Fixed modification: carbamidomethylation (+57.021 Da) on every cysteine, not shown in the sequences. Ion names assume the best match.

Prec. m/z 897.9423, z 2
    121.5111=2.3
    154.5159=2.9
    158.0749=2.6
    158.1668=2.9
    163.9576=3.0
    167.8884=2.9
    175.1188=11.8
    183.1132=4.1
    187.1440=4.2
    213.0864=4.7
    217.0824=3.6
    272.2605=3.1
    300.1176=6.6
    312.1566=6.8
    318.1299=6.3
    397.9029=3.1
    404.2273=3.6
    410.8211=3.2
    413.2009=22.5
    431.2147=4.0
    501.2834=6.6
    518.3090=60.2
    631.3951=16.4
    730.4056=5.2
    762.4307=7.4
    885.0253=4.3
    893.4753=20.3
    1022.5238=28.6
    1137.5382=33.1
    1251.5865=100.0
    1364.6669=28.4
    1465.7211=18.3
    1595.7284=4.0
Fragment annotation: 175.1188 [y1 +R] | 518.3090 [y4 +PFV] | 631.3951 [y5 +L] | 762.4307 [y6 +M] | 893.4753 [y7 +M] | 1022.5238 [y8 +E] | 1137.5382 [y9 +D] | 1251.5865 [y10 +N] | 1364.6669 [y11 +I] | 1465.7211 [y12 +T] | 431.2147 [b4] | 404.2273 [y3-NH3] | 501.2834 [y4-NH3] | 183.1132 [b2-H2O] | 312.1566 [b3-H2O] | 413.2009 [b4-H2O] | 217.0824 [SE internal] | 300.1176 [SET-H2O internal] | 318.1299 [SET internal]
Sequences that fit: {"LSETINDEMMLPFVR": "99%"}
Molecular formula: C78H127N19O25S2; Intensity explained: 89%; Backbone bonds with an ion: 10 of 14; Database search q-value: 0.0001; Protein match: PiRNA biogenesis protein EXD1-like (LOC113508448, A0A7E5X4H2); Residues: 264-278; Order not shown by the fragments: L1-E3, P12-V14

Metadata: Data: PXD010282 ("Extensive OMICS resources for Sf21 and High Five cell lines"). The study covers Spodoptera frugiperda and Trichoplusia ni. Sample conditions: strain: High Five; material: cells; extract: tryptic peptides, high pH reversed-phase prefractionated; method: MaxQuant Andromeda peak list, HCD FTMS. enzyme=trypsin. Fragment peaks have been charge-reduced to 1+ wherever their charge could be determined.